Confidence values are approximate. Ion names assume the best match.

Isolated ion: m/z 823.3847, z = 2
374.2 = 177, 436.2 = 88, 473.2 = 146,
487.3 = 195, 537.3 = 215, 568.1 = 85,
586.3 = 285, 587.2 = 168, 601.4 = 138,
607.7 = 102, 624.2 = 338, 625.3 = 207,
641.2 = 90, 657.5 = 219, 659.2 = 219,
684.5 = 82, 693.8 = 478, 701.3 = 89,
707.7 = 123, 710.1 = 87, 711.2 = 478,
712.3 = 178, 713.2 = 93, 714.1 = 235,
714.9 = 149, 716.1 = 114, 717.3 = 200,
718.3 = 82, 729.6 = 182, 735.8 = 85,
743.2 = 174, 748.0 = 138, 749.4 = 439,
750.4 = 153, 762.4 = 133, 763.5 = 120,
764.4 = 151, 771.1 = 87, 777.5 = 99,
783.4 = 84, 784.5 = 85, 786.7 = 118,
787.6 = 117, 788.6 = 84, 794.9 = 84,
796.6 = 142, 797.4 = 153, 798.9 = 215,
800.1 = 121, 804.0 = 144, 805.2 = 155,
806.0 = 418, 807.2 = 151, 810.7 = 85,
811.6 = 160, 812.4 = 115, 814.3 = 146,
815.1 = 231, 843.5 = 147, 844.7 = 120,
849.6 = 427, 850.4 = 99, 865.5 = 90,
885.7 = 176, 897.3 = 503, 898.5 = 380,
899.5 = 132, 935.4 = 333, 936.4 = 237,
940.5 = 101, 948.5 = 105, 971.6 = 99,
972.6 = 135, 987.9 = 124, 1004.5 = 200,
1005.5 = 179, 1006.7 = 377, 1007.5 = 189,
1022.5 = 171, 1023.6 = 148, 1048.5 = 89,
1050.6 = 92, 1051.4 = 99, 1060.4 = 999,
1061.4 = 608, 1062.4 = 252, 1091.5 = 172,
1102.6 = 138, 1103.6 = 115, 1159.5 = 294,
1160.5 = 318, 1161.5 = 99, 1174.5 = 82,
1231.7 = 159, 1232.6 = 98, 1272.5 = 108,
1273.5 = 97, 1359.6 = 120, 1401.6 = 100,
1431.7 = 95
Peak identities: 374.2 [b3], 436.2 [y3], 487.3 [b4], 537.3 [y4], 586.3 [b5], 624.2 [y5], 701.3 [y11²⁺], 711.2 [y6], 712.3 [y6 13C], 749.4 [b6], 750.4 [b6 13C], 814.3 [precursor-H2O²⁺], 897.3 [y7], 935.4 [b7], 936.4 [b7 13C], 1022.5 [b8], 1060.4 [y8], 1061.4 [y8 13C], 1091.5 [b9-H2O], 1159.5 [y9], 1272.5 [y10], 1273.5 [y10 13C], 1401.6 [y11]
Best match: IMELVYWSSTEC[Carbamidomethyl]K - very high, 99%
Molecular formula: C73H112N16O23S2; Monoisotopic mass: 1644.7528 Da; Protein's organism: Ceratopteris richardii; Observed mass: 1644.755 Da; Order not shown by the fragments: I1-M2, E11-K13

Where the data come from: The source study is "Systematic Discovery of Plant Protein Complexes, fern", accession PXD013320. Sample organism: Ceratopteris richardii. Conditions of this sample: run type: fraction series; material: frond extract; extract: native extract, size exclusion chromatography. Cleaved with trypsin. The instrument used was Orbitrap Fusion. MS2 resolution: low (0.5 m/z tolerance).